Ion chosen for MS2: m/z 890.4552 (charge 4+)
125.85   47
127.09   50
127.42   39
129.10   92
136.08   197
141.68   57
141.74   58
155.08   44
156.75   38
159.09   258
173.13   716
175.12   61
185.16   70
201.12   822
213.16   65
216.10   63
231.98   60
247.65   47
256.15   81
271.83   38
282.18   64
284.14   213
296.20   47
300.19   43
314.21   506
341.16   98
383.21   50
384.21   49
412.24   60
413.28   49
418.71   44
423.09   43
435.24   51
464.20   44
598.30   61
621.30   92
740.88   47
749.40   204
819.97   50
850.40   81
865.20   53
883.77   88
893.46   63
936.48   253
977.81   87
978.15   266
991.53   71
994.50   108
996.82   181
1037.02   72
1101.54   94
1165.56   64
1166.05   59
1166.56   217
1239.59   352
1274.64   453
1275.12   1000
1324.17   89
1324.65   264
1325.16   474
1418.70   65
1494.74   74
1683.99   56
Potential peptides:
- SIIVSAGPWVAFEQ[+0.9840]SNFRGEMFILEKGEYPR (moderate)
- SIIVSAGPWVAFEQSN[+0.9840]FRGEMFILEKGEYPR (very weak)
Localization is not certain.
Protein: Beta-crystallin B1 (CRYBB1, P53674)
Protein positions: 93-123
Neutral mass: 3557.792 Da
Annotated peaks (best match): internal GP-CO (127.09), Imm-Y (136.08), internal GP (155.08), Imm-W (159.09), a2 (173.13), y1 (175.12), internal IV-CO (185.16), b2 (201.12), internal IV (213.16), internal SAG (216.10), internal PW-CO (256.15), internal IVS-H2O (282.18), internal PW (284.14), b3-H2O (296.20), internal IVS (300.19), b3 (314.21), internal PWV (383.21), b4 (413.28), y3 (435.24), y5 (621.30), y6 (749.40), y21+++ (850.40), y15++ (936.48), y24+++ (977.81), y24+++ isotope (978.15), y8 (991.53), y25+++ (996.82), y17++ (1037.02), y18++ (1101.54), y19++ (1166.05), y20++ (1239.59), y21++ (1275.12), y22++ (1324.65), y22++ isotope (1325.16), y25++ (1494.74)

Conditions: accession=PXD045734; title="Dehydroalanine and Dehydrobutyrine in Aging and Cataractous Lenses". Sample origin: Homo sapiens. Experimental condition: material: lens fiber cells; extract: urea-insoluble fraction; lens region: inner nucleus. The peptides result from digestion with trypsin. Which instrument and fragmentation? Q Exactive and HCD.